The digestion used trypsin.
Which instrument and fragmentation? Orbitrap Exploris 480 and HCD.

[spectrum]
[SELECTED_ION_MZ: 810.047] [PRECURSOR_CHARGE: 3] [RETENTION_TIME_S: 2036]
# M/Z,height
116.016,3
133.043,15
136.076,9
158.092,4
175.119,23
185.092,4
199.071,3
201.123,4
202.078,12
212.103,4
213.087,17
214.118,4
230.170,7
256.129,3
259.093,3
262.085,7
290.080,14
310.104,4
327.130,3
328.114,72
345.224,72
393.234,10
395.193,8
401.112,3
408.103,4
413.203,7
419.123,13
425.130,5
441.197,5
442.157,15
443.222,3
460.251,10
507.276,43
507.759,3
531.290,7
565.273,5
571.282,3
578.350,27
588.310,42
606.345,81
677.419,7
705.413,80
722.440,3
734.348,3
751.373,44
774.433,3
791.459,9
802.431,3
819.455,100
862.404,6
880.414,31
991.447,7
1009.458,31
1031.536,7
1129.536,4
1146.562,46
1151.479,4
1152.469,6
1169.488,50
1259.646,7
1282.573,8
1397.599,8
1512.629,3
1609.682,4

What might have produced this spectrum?
1) (+229.16)-YNVVNPDDIC(+57.02)EEYGADGLR 99%

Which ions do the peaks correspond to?
175.119: y1+ | 345.224: y3+ | 460.251: y4+ | 531.290: y5+ | 588.310: y6+ | 751.373: y7+ | 880.414: y8+ | 1009.458: y9+ | 1169.488: y10+ | 1282.573: y11+ | 1397.599: y12+ | 1512.629: y13+ | 1609.682: y14+ | 393.234: b1+ | 507.276: b2+ | 606.345: b3+ | 705.413: b4+ | 819.455: b5+ | 1031.536: b7+ | 1146.562: b8+ | 1259.646: b9+ | 158.092: y1-NH3+ | 443.222: y4-NH3+ | 571.282: y6-NH3+ | 734.348: y7-NH3+ | 862.404: y8-H2O+ | 991.447: y9-H2O+ | 1151.479: y10-H2O+ | 1152.469: y10-NH3+ | 802.431: b5-NH3+ | 1129.536: b8-NH3+ | 578.350: a3+ | 677.419: a4+ | 791.459: a5+ | 185.092: internal-PD-CO | 212.103: internal-NP | 213.087: internal-PD | 214.118: internal-NV | 259.093: internal-EE | 262.085: internal-C(+57.02)E-CO | 290.080: internal-C(+57.02)E | 327.130: internal-NPD | 328.114: internal-PDD | 401.112: internal-C(+57.02)EE-H2O | 419.123: internal-C(+57.02)EE | 441.197: internal-PDDI | 442.157: internal-NPDD | 133.043: imm C(cam) | 136.076: imm Y | 230.170: cleaved tag

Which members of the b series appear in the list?
b1, b2, b3, b4, b5, b7, b8 and b9.

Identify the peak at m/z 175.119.
The signal at m/z 175.119 corresponds to y1+, namely the last residue (R), charge 1+.